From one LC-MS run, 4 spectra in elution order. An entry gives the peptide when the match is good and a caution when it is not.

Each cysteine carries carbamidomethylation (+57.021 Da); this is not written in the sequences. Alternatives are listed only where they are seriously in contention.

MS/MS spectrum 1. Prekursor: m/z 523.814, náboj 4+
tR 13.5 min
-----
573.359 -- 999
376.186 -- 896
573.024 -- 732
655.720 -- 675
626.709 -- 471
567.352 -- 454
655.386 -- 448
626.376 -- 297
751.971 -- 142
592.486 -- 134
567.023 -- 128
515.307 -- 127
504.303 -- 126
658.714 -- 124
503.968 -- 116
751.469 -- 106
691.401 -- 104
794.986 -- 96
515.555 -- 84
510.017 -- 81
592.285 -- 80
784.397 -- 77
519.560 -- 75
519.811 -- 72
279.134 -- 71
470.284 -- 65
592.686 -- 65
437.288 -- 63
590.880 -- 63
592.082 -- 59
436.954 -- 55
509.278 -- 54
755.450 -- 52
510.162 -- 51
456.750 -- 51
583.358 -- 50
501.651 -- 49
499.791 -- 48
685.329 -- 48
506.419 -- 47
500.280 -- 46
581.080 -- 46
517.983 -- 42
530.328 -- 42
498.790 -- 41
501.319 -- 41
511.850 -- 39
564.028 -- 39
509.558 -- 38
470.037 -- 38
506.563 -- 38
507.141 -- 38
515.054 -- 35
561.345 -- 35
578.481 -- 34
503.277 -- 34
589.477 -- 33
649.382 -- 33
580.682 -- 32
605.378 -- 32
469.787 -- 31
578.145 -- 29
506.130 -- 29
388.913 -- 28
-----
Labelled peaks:
b(17)+++ 13C	573.359
y(3)	376.186
b(17)+++	573.024
y(19)+++ 13C	655.720
y(18)+++ 13C	626.709
y(19)+++	655.386
y(18)+++	626.376
y(14)+++ 13C	504.303
y(14)+++	503.968
y(13)++	691.401
y(7)	784.397
precursor-NH3++++	519.560
precursor-NH3++++ 13C	519.811
y(2)	279.134
y(18)++++ 13C	470.284
b(13)+++ 13C	437.288
b(12)++	590.880
b(13)+++	436.954
y(14)++	755.450
y(8)++	456.750
b(6)	583.358
y(6)	685.329
y(18)++++	470.037
b(18)+++	605.378
Leading candidate: KSPAAKKAAKAKKVATHPPY
Conf.: 90%

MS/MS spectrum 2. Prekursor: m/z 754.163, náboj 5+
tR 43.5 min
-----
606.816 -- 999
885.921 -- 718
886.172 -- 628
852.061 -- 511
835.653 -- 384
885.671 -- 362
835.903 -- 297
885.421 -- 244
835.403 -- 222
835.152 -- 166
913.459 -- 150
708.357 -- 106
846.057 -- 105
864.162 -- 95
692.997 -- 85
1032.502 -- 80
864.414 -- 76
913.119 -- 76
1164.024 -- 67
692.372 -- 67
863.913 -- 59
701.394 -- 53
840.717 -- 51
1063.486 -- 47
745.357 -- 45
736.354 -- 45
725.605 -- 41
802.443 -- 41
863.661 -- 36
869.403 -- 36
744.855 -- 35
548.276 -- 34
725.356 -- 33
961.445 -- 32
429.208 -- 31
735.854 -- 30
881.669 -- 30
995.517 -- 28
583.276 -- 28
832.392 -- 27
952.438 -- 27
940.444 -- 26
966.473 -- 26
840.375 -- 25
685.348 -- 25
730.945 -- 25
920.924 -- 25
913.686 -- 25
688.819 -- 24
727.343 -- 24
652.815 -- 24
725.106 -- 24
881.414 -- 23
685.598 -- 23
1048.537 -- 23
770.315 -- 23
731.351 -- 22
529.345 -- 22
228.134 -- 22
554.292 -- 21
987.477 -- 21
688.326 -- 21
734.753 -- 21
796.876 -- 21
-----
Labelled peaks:
y(11)++	606.816
b(23)+++	852.061
y(25)+++ 13C	913.459
y(25)+++	913.119
b(8)	869.403
b(4)	429.208
y(26)+++	966.473
b(2)	228.134
y(9)	987.477
Leading candidate: VQSNPDEVCPAGWKPGDKTM[Oxidation]KPDPKGSKEYFSAV as its M+1 isotope
Conf.: 55%

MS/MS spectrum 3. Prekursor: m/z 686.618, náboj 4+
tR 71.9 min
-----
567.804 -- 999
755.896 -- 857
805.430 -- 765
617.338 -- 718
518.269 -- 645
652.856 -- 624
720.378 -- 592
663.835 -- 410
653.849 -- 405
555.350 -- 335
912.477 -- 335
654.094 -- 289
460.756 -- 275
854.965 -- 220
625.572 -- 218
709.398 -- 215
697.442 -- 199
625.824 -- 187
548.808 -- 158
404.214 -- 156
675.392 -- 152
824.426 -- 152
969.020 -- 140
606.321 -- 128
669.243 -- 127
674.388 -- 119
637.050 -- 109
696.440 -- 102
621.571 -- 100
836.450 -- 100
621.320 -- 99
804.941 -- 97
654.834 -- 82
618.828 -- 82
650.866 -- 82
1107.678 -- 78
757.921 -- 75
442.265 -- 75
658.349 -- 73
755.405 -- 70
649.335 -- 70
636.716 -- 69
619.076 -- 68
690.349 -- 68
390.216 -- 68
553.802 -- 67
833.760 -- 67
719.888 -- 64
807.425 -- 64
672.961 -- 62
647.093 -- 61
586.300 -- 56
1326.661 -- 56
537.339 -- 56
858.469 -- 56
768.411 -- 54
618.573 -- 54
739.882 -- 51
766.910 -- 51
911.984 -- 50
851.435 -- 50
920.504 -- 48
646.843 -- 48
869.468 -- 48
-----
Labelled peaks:
b(10)++	567.804
y(15)++	755.896
y(16)++	805.430
b(11)++	617.338
b(9)++	518.269
b(12)++	652.856
y(14)++	720.378
y(13)++	663.835
y(18)++	912.477
b(8)++	460.756
y(17)++	854.965
b(13)++	709.398
y(11)++	548.808
b(7)++	404.214
b(15)++	824.426
y(19)++	969.020
y(12)++	606.321
y(13)-H2O++	654.834
int(NTLL)	442.265
b(24)+++	833.760
b(7)	807.425
y(13)	1326.661
b(14)++	766.910
b(8)	920.504
y(25)+++	869.468
Leading candidate: HGRQNTLLDVVAIN[Deamidated]DSGGVKQASHLL
Conf.: 90%

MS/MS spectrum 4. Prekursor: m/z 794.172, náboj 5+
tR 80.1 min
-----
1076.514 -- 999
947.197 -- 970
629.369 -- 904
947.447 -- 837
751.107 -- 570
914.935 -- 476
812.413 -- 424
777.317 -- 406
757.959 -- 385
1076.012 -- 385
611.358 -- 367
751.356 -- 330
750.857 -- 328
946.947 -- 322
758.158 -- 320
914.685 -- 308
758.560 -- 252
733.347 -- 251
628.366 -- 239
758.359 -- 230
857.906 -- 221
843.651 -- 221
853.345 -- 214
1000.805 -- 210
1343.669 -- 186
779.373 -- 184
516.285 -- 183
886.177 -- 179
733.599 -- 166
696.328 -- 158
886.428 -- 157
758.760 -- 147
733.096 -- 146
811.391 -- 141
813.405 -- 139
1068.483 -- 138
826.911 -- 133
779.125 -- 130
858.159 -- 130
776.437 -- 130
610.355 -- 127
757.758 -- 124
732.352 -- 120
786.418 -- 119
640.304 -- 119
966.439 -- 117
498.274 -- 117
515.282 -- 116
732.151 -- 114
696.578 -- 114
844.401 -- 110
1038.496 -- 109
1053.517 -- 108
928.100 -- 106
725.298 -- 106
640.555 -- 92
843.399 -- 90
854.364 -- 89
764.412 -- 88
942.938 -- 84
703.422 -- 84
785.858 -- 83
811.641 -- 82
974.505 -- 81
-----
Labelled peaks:
y(7)	853.345
b(27)+++	1000.805
b(13)-CH4SO	1343.669
b(12)++	640.304
y(8)	966.439
b(28)+++	1038.496
b(25)+++	928.100
y(6)	725.298
b(7)	764.412
Leading candidate: GPERLPNPEAAM[Oxidation]QHDAEKHGFDLPQFAIQEGLDEY as its M+1 isotope
Conf.: 55%

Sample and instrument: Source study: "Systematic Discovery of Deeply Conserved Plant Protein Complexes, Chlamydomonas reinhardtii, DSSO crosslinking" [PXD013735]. The biological source of the sample is Chlamydomonas reinhardtii. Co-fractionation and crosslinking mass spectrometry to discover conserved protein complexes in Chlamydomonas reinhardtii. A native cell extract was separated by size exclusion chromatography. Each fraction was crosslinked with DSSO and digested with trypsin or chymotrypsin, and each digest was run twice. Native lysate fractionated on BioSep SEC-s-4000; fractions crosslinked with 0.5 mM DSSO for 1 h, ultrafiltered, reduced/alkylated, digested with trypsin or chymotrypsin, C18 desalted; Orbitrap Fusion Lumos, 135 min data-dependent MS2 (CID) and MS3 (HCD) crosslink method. Sample conditions: run type: fraction series; strain: UTEX 90; material: whole-cell native extract; treatment: DSSO crosslinking (0.5 mM, 1 hour); extract: size exclusion chromatography fraction of native extract; fraction: SEC fraction 19. Digestion: chymotrypsin. Measured on Orbitrap Fusion Lumos (CID).